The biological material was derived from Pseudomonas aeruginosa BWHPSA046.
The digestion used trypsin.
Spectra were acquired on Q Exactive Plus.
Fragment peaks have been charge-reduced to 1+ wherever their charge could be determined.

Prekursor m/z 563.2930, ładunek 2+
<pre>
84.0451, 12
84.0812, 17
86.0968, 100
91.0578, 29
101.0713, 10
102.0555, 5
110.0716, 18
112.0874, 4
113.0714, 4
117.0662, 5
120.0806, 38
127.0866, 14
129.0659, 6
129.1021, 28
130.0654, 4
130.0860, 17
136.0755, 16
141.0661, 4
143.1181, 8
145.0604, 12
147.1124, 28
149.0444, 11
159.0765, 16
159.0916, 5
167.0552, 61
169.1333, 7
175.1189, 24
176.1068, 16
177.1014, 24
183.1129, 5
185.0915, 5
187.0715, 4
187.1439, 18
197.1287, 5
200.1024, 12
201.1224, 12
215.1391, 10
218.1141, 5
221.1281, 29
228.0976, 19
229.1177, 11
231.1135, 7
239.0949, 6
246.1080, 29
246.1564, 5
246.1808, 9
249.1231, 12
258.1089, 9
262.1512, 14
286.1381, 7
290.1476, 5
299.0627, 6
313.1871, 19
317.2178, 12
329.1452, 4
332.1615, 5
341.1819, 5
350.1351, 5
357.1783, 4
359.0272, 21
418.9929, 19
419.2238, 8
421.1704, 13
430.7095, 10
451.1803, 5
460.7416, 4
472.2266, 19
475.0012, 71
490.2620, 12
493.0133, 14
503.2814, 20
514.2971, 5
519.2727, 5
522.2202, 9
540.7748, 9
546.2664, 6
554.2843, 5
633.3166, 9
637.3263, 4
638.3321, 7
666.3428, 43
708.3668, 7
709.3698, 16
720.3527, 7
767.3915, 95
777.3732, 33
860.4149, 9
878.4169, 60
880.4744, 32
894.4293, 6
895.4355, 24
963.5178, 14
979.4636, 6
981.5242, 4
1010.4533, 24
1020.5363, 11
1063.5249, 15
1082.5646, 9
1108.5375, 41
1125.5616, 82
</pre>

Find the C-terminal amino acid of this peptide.
Lysine, K.

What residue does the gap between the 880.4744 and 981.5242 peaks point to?
The gap comes to 101.0498. The residue that fits is threonine (T), residue mass 101.0477.

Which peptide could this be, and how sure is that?
SGTLTYE[Carbamidomethyl]AVK
Confidence: high
Runners-up: nothing close

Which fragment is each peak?
84.0812 = immonium K-NH3 | 86.0968 = immonium L/I | 117.0662 = a2 | 129.1021 = y1-H2O | 130.0860 = y1-NH3 | 136.0755 = immonium Y | 145.0604 = b2 | 147.1124 = y1 | 218.1141 = a3 | 228.0976 = b3-H2O | 246.1080 = b3 | 246.1808 = y2 | 317.2178 = y3 | 341.1819 = b4-H2O | 357.1783 = int. E[Carbamidomethyl]AV | 421.1704 = int. YE[Carbamidomethyl]A | 451.1803 = int. TYE[Carbamidomethyl] | 503.2814 = y4 | 522.2202 = int. TYE[Carbamidomethyl]A | 554.2843 = precursor-H2O²⁺ | 666.3428 = y5 | 767.3915 = y6 | 880.4744 = y7 | 963.5178 = y8-H2O | 979.4636 = b9 | 981.5242 = y8 | 1020.5363 = y9-H2O